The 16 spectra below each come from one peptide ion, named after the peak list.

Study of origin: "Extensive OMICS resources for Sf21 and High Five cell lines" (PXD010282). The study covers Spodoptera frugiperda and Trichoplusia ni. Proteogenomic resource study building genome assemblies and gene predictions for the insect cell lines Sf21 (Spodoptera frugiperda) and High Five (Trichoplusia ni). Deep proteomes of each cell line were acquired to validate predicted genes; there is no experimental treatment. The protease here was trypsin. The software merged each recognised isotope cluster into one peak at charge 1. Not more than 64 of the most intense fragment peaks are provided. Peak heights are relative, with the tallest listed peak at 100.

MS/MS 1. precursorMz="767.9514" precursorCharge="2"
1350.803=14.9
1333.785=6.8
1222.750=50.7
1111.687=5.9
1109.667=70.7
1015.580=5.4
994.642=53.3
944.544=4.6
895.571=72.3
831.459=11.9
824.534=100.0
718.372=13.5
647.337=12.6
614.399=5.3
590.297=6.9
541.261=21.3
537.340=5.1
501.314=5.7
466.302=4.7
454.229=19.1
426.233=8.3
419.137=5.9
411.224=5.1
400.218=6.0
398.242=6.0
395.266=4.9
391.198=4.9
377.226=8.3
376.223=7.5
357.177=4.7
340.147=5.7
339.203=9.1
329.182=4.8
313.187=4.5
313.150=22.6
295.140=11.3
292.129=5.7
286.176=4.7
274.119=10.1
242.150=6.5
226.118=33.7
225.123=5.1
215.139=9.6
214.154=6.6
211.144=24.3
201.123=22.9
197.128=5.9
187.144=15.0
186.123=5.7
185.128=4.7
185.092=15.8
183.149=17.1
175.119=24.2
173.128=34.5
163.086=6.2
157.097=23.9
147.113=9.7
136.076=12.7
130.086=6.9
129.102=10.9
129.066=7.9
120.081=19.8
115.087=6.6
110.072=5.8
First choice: SPQLDVAPLLAAALR
Confidence in the match: 99%
Mods: none
Annotation: 824.534: y8, 895.571: y9, 1109.667: y11, 994.642: y10, 1222.750: y12, 226.118: int PQ, 211.144: int PL, 175.119: y1, 157.097: a2, 313.150: b3, 541.261: b5, 454.229: int PQLD, 183.149: int PL-CO, 185.092: b2, 1350.803: y13, 295.140: b3-H2O, 339.203: int PQL, 426.233: b4, 1333.785: y13-NH3, 214.154: int QL-CO, 242.150: int QL, 398.242: a4, 501.314: y5, 614.399: y6, 537.340: int PLLAAA, 395.266: int APLL, 466.302: int PLLAA, 185.128: int LA, 357.177: int QLD

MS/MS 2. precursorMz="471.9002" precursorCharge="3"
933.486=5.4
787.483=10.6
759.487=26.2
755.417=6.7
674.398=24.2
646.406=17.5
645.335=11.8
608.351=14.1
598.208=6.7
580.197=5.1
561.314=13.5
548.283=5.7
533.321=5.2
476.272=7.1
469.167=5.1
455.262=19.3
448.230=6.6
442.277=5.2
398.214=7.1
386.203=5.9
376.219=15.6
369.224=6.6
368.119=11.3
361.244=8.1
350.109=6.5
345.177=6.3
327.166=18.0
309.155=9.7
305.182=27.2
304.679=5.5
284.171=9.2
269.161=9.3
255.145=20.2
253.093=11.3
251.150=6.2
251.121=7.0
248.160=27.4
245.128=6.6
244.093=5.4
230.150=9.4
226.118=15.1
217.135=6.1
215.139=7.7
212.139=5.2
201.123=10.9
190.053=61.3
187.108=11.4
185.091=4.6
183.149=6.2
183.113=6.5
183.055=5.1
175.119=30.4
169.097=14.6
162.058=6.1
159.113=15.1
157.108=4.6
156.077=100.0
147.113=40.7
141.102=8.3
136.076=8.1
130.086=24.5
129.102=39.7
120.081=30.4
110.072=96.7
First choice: LDDHTEVQDLTK
Confidence in the match: 90%
Mods: none
Annotation: 110.072: imm(H), 147.113: y1, 129.102: y1-H2O, 248.160: y2, 130.086: y1-NH3, 368.119: int DDH, 201.123: a2, 230.150: y2-H2O, 361.244: y3, 476.272: y4, 933.486: y8, 469.167: int DDHT

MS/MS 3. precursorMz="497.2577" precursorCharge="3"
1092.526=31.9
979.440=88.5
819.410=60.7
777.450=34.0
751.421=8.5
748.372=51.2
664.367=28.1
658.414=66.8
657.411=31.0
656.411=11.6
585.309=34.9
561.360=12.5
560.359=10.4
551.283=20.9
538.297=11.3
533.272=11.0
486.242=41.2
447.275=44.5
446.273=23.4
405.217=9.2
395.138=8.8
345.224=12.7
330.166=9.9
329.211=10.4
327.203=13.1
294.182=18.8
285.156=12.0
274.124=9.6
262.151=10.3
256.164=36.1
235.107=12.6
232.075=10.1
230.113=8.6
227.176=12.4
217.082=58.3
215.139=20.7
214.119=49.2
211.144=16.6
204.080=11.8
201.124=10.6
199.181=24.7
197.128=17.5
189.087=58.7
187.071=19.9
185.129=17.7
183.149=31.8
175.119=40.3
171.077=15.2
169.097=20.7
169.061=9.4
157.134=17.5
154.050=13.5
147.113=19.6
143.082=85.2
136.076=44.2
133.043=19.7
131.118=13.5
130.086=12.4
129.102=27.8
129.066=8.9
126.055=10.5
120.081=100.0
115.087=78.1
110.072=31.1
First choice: AAAALLC[Carbamidomethyl]AYVSHSR
Confidence in the match: 99%
Mods: carbamidomethylation on C7
Annotation: 979.440: y8, 143.082: b2, 115.087: a2, 819.410: y7, 748.372: y6, 214.119: b3, 136.076: imm(Y), 486.242: y4, 175.119: y1, 256.164: int AAL, 585.309: y5, 1092.526: y9, 110.072: imm(H), 133.043: imm(C(cam)), 327.203: int AAAL, 285.156: b4, 262.151: y2, 395.138: int C[Carbamidomethyl]AY

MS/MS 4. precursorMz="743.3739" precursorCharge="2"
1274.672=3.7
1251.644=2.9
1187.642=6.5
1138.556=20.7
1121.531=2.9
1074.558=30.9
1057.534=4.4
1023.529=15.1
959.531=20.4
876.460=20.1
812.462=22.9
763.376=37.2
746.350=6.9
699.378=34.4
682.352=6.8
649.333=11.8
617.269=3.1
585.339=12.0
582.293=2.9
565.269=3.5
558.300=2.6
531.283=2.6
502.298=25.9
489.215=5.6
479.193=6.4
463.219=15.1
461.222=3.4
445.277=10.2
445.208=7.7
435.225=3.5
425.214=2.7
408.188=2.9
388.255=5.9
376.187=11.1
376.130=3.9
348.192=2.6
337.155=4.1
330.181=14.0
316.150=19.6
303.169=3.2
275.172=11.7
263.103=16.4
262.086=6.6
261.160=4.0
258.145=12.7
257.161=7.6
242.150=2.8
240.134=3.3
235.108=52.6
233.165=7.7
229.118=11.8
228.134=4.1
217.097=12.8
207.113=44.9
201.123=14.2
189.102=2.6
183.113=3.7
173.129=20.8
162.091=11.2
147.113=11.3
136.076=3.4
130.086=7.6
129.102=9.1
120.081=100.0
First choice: FSIDFINM[Oxidation]GGLQK
Confidence in the match: 99%
Mods: oxidation on M8
Annotation: 120.081: imm(F), 235.108: b2, 207.113: a2, 763.376: y7, 699.378: y7-CH4SO, 1074.558: y10-CH4SO, 502.298: y5, 812.462: y8-CH4SO, 173.129: int SI-CO, 1138.556: y10, 959.531: y9-CH4SO, 876.460: y8, 316.150: int SID, 263.103: int DF, 463.219: b4, 1023.529: y9, 201.123: int SI, 330.181: b3-H2O, 217.097: b2-H2O, 258.145: y2-NH3, 585.339: y6-CH4SO, 229.118: int ID, 649.333: y6, 275.172: y2, 147.113: y1, 376.187: int IDF, 445.277: y4, 129.102: y1-H2O, 445.208: b4-H2O, 233.165: int FI-CO, 130.086: y1-NH3, 257.161: y2-H2O, 746.350: y7-NH3, 262.086: int NM[Oxidation], 1187.642: y11-CH4SO, 388.255: y3, 228.134: int IN, 261.160: int FI, 376.130: int NM[Oxidation]GG, 1274.672: y12-CH4SO, 183.113: int SI-H2O, 435.225: a4, 1251.644: y11, 1121.531: y10-NH3, 242.150: int LQ, 348.192: b3

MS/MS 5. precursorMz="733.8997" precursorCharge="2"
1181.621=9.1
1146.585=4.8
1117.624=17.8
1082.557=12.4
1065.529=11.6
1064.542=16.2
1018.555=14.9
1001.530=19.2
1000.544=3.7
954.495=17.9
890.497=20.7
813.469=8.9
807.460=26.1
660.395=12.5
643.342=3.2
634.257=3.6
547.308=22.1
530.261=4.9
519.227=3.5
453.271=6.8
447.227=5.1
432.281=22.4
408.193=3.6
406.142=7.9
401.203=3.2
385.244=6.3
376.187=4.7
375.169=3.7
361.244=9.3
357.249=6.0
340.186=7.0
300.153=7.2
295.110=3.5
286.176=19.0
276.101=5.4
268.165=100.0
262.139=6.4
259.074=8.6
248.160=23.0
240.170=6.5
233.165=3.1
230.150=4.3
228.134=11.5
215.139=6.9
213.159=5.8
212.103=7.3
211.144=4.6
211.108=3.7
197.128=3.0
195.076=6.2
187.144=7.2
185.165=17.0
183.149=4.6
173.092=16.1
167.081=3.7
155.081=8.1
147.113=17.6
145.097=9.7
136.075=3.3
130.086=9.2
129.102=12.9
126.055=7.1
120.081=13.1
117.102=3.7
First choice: ATIVQM[Oxidation]FIDALTK
Confidence in the match: 99%
Mods: oxidation on M6
Annotation: 268.165: b3-H2O, 807.460: y7, 248.160: y2, 432.281: y4, 547.308: y5, 890.497: y8-CH4SO, 286.176: b3, 954.495: y8, 1117.624: y10-CH4SO, 147.113: y1, 185.165: int IV-CO, 1064.542: y9-H2O, 173.092: b2, 1018.555: y9-CH4SO, 120.081: imm(F), 129.102: y1-H2O, 660.395: y6, 1082.557: y9, 1065.529: y9-NH3, 228.134: int VQ, 145.097: a2, 361.244: y3, 130.086: y1-NH3, 1181.621: y10, 155.081: b2-H2O, 187.144: int TI-CO, 300.153: int IDA, 215.139: int TI, 385.244: b4, 357.249: a4, 213.159: int IV, 276.101: int QM[Oxidation], 447.227: int FIDA, 376.187: int FID, 230.150: y2-H2O, 375.169: int VQM[Oxidation], 408.193: int M[Oxidation]FI, 295.110: int M[Oxidation]F, 401.203: int DALT, 197.128: int TI-H2O

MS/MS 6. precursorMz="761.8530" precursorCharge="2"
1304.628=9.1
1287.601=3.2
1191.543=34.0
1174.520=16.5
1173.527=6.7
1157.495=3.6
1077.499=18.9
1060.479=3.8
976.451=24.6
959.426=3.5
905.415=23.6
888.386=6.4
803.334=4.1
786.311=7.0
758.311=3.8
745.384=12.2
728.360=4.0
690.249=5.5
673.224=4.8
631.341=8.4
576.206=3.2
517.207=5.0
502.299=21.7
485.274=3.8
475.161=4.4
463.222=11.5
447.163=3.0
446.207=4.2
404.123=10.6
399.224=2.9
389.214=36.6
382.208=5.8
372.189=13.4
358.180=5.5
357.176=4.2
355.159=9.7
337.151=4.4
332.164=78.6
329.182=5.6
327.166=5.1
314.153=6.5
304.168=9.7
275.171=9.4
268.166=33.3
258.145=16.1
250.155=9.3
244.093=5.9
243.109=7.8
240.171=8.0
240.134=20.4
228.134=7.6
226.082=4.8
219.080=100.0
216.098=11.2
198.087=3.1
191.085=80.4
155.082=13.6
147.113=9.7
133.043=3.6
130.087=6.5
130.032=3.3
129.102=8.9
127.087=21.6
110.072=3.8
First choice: M[Oxidation]AINTAC[Carbamidomethyl]NELNQK
Confidence in the match: 99%
Mods: oxidation on M1 and carbamidomethylation on C7
Annotation: 219.080: b2, 191.085: a2, 332.164: b3, 389.214: y3, 1191.543: y10, 268.166: b3-CH4SO, 976.451: y8, 905.415: y7, 502.299: y4, 1077.499: y9, 1174.520: y10-NH3, 258.145: y2-NH3, 155.082: b2-CH4SO, 372.189: y3-NH3, 745.384: y6, 216.098: int NT, 404.123: int C[Carbamidomethyl]NE, 304.168: a3, 147.113: y1, 275.171: y2, 1304.628: y11, 129.102: y1-H2O, 631.341: y5, 243.109: int NQ, 228.134: int IN, 1173.527: y10-H2O, 314.153: b3-H2O, 130.087: y1-NH3, 888.386: y7-NH3, 244.093: int NE, 382.208: b4-CH4SO, 329.182: int INT, 517.207: int C[Carbamidomethyl]NEL, 226.082: int NE-H2O, 475.161: int AC[Carbamidomethyl]NE, 446.207: b4, 357.176: int NEL, 728.360: y6-NH3, 485.274: y4-NH3, 1060.479: y9-NH3, 133.043: imm(C(cam)), 959.426: y8-NH3, 1287.601: y11-NH3, 198.087: int NT-H2O, 447.163: int NTAC[Carbamidomethyl]

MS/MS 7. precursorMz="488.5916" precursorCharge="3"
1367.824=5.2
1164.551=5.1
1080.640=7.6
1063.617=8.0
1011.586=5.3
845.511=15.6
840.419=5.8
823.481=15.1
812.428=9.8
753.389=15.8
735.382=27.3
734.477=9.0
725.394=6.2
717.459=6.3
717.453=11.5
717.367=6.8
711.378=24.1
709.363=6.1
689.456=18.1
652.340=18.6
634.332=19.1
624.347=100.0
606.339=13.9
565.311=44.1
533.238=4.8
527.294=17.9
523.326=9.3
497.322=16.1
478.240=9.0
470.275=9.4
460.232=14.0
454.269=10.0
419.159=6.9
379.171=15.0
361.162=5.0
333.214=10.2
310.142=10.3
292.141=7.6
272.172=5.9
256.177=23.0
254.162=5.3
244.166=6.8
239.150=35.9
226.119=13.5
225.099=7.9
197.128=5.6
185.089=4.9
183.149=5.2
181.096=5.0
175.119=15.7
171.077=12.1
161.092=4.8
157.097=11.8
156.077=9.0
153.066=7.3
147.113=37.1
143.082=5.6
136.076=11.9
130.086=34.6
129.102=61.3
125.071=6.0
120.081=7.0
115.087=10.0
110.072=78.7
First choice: VRPPDSTSPGHSVK
Confidence in the match: 99%
Mods: none
Annotation: 624.347: y6, 110.072: imm(H), 129.102: y1-H2O, 565.311: b5, 147.113: y1, 239.150: b2-NH3, 130.086: y1-NH3, 735.382: b7-H2O, 711.378: y7, 256.177: b2, 634.332: b6-H2O, 652.340: b6, 527.294: y5, 753.389: b7, 379.171: int SPGH, 460.232: b9-H2O++, 606.339: y6-H2O, 310.142: int PPD, 333.214: y3, 812.428: y8, 470.275: y4, 478.240: int PGHSV, 225.099: int HS, 292.141: int PGH, 120.081: b2-NH3++, 725.394: a7, 840.419: b8, 254.162: int RP

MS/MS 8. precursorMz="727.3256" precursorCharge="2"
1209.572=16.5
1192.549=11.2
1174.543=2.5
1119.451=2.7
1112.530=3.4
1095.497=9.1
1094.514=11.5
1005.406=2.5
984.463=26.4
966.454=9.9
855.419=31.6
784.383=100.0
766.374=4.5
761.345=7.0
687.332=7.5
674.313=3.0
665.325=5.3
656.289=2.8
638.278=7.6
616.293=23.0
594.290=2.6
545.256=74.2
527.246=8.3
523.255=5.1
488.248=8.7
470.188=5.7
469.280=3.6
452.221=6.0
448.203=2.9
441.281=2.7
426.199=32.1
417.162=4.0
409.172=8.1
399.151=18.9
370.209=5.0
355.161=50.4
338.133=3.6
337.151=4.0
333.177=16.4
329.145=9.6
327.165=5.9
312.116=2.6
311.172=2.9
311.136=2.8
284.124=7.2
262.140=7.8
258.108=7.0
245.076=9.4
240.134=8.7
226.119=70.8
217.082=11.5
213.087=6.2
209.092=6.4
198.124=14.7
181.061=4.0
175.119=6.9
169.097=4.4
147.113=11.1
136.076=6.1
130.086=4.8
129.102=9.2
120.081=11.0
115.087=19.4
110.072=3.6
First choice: DEPQEAPAAPDADK
Confidence in the match: 99%
Mods: none
Annotation: 784.383: y8, 545.256: y5, 226.119: int PQ, 355.161: int EPQ, 426.199: int PQEA, 855.419: y9, 984.463: y10, 616.293: y6, 399.151: int PDAD, 1209.572: y12, 333.177: y3, 198.124: int PQ-CO, 217.082: a2, 1094.514: y11-H2O, 1192.549: y12-NH3, 147.113: y1, 966.454: y10-H2O, 329.145: int QEA, 245.076: b2, 129.102: y1-H2O, 1095.497: y11-NH3, 240.134: int APA, 527.246: y5-H2O, 262.140: y2, 687.332: y7, 284.124: int APD, 258.108: int QE, 213.087: int PD, 470.188: b4, 130.086: y1-NH3, 766.374: y8-H2O, 169.097: int AP, 337.151: int EPQ-H2O, 1112.530: y11, 448.203: y4, 311.172: int APAA, 311.136: int QEA-H2O, 594.290: int PQEAPA

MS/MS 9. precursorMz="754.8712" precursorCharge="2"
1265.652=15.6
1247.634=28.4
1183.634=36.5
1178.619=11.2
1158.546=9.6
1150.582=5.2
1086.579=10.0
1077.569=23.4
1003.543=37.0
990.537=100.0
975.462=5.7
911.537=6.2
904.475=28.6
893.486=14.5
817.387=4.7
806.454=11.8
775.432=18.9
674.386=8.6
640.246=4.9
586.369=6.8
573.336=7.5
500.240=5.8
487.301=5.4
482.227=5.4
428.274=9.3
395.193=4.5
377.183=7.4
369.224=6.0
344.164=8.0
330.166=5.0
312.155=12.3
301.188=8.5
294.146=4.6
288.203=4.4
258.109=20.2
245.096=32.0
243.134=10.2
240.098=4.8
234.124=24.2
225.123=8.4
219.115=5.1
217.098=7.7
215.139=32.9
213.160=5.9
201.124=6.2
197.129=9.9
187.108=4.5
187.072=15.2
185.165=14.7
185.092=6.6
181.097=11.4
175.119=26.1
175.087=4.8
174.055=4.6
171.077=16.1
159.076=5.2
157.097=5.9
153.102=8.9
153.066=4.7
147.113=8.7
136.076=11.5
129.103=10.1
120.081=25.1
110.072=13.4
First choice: NFPM[Oxidation]VETTGEVLR
Confidence in the match: 99%
Mods: oxidation on M4
Annotation: 1003.543: y9, 1183.634: y11-CH4SO, 245.096: b2-NH3, 904.475: y8, 1247.634: y11, 175.119: y1, 120.081: imm(F), 234.124: a2, 775.432: y7, 312.155: int VET-H2O, 1086.579: y10-CH4SO, 674.386: y6, 344.164: int PM[Oxidation]V, 573.336: y5, 1150.582: y10, 330.166: int VET, 288.203: y2

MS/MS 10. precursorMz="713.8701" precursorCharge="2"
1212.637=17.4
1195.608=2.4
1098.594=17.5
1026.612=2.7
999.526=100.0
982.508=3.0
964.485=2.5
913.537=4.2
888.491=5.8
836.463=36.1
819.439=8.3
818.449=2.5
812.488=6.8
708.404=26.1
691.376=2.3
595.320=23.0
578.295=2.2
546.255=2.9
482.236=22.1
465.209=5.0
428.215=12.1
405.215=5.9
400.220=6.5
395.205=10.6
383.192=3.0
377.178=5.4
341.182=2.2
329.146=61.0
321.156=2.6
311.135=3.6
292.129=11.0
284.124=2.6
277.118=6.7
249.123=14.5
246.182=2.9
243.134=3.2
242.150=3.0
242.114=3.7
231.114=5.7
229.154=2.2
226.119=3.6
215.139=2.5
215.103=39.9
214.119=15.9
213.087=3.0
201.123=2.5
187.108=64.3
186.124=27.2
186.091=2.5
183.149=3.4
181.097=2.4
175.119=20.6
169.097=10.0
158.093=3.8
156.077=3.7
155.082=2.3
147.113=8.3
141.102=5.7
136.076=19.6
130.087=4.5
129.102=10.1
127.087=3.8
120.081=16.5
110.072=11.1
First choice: DVNVYQLLSGYR
Confidence in the match: 99%
Mods: none
Annotation: 999.526: y8, 187.108: a2, 329.146: b3, 215.103: b2, 836.463: y7, 186.124: int VN-CO, 708.404: y6, 595.320: y5, 482.236: y4, 175.119: y1, 136.076: imm(Y), 1098.594: y9, 1212.637: y10, 214.119: int VN, 428.215: b4, 292.129: int YQ, 395.205: y3, 819.439: y7-NH3, 400.220: a4, 405.215: int YQL, 465.209: y4-NH3, 158.093: y1-NH3, 311.135: b3-H2O, 242.150: int QL, 982.508: y8-NH3, 321.156: y2-NH3, 201.123: int LS, 818.449: y7-H2O, 1195.608: y10-NH3, 691.376: y6-NH3, 578.295: y5-NH3

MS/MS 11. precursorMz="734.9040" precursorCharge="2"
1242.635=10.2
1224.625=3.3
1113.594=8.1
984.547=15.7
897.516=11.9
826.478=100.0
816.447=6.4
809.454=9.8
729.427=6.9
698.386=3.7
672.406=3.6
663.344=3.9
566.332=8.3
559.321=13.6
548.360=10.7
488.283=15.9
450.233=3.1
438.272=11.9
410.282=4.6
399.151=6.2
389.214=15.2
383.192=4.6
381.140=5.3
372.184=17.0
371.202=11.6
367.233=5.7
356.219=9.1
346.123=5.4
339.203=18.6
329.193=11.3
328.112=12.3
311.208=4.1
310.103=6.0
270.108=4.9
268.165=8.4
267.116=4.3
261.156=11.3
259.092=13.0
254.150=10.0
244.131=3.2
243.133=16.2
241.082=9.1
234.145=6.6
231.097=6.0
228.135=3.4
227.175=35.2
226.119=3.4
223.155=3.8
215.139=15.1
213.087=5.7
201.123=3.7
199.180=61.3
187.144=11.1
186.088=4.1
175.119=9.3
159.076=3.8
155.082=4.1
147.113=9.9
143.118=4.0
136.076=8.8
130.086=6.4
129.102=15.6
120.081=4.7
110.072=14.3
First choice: LLEESAPGLAVQNK
Confidence in the match: 99%
Mods: none
Annotation: 826.478: y8, 199.180: a2, 227.175: b2, 339.203: int APGL, 372.184: y3-NH3, 243.133: int LE, 488.283: y4, 984.547: y10, 129.102: y1-H2O, 389.214: y3, 215.139: int LE-CO, 559.321: y5, 259.092: int EE, 328.112: int EES-H2O, 897.516: y9, 438.272: int PGLAV, 371.202: y3-H2O, 261.156: y2, 1242.635: y12, 147.113: y1, 809.454: y8-NH3, 356.219: b3, 241.082: int EE-H2O, 268.165: int PGL, 566.332: int PGLAVQ, 1113.594: y11, 729.427: y7, 130.086: y1-NH3, 231.097: int EE-CO, 346.123: int EES, 155.082: int PG, 159.076: int SA, 672.406: y6, 228.135: int VQ, 226.119: int APG, 1224.625: y12-H2O, 244.131: y2-NH3

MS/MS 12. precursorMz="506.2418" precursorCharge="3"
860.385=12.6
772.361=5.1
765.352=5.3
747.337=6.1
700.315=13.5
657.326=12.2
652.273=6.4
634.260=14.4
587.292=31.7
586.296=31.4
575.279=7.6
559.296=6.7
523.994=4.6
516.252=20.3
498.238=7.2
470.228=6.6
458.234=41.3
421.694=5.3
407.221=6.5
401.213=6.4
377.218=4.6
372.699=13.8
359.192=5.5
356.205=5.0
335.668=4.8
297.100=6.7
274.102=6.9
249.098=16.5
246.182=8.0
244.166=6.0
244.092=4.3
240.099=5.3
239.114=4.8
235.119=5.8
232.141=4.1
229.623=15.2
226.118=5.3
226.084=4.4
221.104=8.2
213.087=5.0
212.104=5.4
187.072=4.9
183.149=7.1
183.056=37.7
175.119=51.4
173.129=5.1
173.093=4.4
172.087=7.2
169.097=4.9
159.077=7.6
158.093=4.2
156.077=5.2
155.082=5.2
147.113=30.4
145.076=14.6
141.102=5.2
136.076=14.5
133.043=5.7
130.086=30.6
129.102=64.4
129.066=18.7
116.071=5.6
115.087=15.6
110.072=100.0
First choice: RGGSASATGDAGAPADR
Confidence in the match: 90%
Mods: none
Annotation: 175.119: y1, 458.234: y4, 587.292: b7, 586.296: y6, 516.252: b6, 229.623: y4++, 860.385: b10, 657.326: y7, 221.104: y4-NH3++, 172.087: y3-H2O++, 498.238: b6-H2O, 274.102: int TGD, 559.296: a7, 226.118: int GAP, 421.694: b10-H2O++, 772.361: y8, 335.668: b8-H2O++, 244.092: int GDA, 158.093: y1-NH3

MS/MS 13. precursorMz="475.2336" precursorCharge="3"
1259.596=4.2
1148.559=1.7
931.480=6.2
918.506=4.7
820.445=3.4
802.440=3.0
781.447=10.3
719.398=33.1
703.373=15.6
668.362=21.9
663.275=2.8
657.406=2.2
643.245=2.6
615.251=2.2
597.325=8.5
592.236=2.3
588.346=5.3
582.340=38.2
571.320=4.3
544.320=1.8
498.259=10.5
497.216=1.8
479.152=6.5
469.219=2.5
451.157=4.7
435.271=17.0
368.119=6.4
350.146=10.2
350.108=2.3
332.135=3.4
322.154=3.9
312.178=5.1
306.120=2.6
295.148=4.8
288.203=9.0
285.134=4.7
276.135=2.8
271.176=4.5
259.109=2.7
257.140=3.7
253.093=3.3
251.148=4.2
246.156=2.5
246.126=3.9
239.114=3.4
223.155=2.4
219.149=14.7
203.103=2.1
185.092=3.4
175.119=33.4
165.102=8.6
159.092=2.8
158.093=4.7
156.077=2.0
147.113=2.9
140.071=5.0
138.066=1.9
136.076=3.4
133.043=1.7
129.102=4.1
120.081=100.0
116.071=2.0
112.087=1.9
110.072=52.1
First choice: FQDDHLAVWHR
Confidence in the match: 99%
Mods: none
Annotation: 120.081: imm(F), 110.072: imm(H), 175.119: y1, 668.362: y5, 498.259: y3, 781.447: y6, 597.325: y4, 368.119: int DDH, 312.178: y2, 295.148: y2-NH3, 918.506: y7, 158.093: y1-NH3, 1259.596: y10-NH3, 253.093: int DH, 159.092: imm(W), 276.135: b2, 259.109: b2-NH3, 643.245: b5, 615.251: a5, 112.087: imm(R-NH3), 1148.559: y9

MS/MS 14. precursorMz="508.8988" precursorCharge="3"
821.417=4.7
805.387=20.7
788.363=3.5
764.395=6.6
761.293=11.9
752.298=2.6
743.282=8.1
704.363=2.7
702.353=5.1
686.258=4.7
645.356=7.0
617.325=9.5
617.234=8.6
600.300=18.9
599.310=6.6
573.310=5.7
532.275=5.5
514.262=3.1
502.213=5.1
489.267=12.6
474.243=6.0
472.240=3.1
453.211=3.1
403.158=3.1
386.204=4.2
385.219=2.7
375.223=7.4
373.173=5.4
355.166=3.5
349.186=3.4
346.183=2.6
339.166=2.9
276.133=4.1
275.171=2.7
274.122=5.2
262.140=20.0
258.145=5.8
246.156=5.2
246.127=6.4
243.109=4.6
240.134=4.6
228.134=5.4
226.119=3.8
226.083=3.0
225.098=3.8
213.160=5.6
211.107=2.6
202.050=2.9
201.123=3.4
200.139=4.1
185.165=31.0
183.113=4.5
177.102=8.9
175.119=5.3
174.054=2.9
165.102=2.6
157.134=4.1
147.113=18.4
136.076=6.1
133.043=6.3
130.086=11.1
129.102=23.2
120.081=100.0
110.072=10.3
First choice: KEDEDSGFQNLDK
Confidence in the match: 99%
Mods: none
Annotation: 120.081: imm(F), 129.102: y1-H2O, 262.140: y2, 600.300: y5-NH3, 147.113: y1, 489.267: y4, 761.293: b7, 130.086: y1-NH3, 617.325: y5, 743.282: b7-H2O, 375.223: y3, 764.395: y6, 599.310: y5-H2O, 258.145: b2, 228.134: int NL, 373.173: b3, 502.213: b4, 686.258: b6-H2O, 821.417: y7, 243.109: int QN, 240.134: b2-H2O, 276.133: int FQ, 200.139: int NL-CO, 472.240: y4-NH3

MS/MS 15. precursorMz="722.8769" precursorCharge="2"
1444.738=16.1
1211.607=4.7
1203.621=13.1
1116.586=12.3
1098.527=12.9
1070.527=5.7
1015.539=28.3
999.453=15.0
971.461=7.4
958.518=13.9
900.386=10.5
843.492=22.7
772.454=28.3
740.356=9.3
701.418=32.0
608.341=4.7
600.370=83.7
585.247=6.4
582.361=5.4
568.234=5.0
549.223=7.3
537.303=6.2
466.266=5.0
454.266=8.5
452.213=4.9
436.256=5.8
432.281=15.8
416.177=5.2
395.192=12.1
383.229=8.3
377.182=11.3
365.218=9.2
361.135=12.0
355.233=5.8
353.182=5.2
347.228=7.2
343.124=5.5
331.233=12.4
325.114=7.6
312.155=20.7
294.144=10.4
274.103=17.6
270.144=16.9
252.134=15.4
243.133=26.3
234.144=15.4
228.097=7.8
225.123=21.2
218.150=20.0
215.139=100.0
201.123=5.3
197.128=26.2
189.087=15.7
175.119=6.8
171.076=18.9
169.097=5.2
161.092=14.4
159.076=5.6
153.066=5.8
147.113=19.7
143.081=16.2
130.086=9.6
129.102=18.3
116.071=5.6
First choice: ERLPEDC[Carbamidomethyl]VVLSK
Confidence in the match: 90%
Mods: carbamidomethylation on C7
Annotation: 147.113: y1, 129.102: y1-H2O, 1444.738: precursor, 234.144: y2, 999.453: b8, 1098.527: b9, 900.386: b7, 130.086: y1-NH3, 740.356: b6, 971.461: a8, 347.228: y3, 1070.527: a9, 1211.607: b10

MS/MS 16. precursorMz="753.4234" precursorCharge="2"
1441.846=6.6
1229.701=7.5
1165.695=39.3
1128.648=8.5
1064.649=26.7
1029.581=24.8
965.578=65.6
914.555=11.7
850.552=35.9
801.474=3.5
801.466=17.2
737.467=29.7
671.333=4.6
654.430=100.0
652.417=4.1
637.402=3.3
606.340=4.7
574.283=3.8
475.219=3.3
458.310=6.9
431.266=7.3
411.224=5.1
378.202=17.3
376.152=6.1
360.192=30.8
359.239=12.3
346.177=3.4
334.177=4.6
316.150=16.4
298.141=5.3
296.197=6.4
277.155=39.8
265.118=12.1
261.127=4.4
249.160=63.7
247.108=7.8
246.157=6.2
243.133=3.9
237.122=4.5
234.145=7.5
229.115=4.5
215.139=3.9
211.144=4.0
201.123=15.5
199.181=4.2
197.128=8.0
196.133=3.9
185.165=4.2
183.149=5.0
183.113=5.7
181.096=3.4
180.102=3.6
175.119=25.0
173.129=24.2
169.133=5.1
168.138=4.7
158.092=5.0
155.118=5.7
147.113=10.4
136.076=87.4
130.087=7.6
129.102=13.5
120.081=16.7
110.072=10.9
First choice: LYTVDLM[Oxidation]PVVLAR
Confidence in the match: 99%
Mods: oxidation on M7
Annotation: 654.430: y6, 136.076: imm(Y), 965.578: y9-CH4SO, 249.160: a2, 277.155: b2, 1165.695: y11-CH4SO, 850.552: y8-CH4SO, 360.192: b3-H2O, 737.467: y7-CH4SO, 1064.649: y10-CH4SO, 175.119: y1, 1029.581: y9, 173.129: int TV-CO, 378.202: b3, 801.466: y7, 316.150: int TVD, 201.123: int TV, 359.239: y3, 265.118: int YT, 914.555: y8, 1128.648: y10, 197.128: int PV, 247.108: int YT-H2O, 1229.701: y11, 458.310: y4, 296.197: int PVV, 246.157: y2, 376.152: int DLM[Oxidation], 183.113: int TV-H2O, 298.141: int TVD-H2O, 169.133: int PV-CO, 158.092: y1-NH3, 606.340: y11-H2O++, 237.122: int YT-CO, 261.127: int LM[Oxidation], 574.283: b5-H2O, 637.402: y6-NH3